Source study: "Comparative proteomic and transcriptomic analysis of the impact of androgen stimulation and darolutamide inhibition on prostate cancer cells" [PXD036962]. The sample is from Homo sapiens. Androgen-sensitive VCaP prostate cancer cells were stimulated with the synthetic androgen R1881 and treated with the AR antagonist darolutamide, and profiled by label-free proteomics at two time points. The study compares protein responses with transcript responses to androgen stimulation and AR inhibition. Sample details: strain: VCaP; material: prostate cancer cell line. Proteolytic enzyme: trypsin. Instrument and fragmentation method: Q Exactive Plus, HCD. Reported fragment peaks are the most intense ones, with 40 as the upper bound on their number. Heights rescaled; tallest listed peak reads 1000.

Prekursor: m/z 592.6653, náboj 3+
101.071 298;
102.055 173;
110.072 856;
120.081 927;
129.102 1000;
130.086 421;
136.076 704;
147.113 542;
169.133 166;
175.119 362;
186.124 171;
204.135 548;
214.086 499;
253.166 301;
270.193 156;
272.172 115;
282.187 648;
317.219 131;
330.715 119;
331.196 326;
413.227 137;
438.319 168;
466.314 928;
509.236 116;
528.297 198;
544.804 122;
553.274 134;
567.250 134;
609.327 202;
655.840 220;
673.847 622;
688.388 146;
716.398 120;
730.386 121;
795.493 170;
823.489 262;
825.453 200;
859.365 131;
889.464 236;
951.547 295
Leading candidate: LRPVPPYQHEEIIGK
ID confidence: almost certain
Lower-ranked matches: nothing close
Mods: none | Calculated monoisotopic mass: 1774.9730 Da | Precursor mass error: +0.6 ppm | Bond coverage: 12 of 14 | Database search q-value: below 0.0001 | Residues whose order the peaks leave open: L1-R2, P3-V4
Fragment ions: immonium Q (101.071); immonium E (102.055); immonium H (110.072); y1-H2O (129.102); y1-NH3 (130.086); immonium Y (136.076); y1 (147.113); b3-H2O^2 (175.119); y2-H2O (186.124); y2 (204.135); b2-NH3 (253.166); b2 (270.193); b5^2 (282.187); y3 (317.219); b6^2 (330.715); y7^2 (413.227); a4 (438.319); b4 (466.314); HEEI internal (509.236); b9^2 (544.804); b10^2 (609.327); y11^2 (655.840); b11^2 (673.847); y6 (688.388); b12^2 (730.386); a7 (795.493); b7 (823.489); y7 (825.453); b8 (951.547)